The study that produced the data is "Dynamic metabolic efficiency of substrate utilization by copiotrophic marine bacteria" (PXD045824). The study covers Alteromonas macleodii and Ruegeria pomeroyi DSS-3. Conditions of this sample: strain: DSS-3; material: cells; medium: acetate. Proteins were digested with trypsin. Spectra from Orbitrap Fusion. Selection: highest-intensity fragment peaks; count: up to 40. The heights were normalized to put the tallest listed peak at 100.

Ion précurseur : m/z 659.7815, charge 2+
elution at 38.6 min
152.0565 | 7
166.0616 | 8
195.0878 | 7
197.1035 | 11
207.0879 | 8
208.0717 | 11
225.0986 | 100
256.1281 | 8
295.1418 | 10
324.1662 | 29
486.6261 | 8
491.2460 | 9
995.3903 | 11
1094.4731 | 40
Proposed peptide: SHVDTC(+57.02)DDELK - tentative
Fragment assignments: 197.1035 [a2], 207.0879 [b2-H2O], 225.0986 [b2], 324.1662 [b3], 995.3903 [y8], 1094.4731 [y9]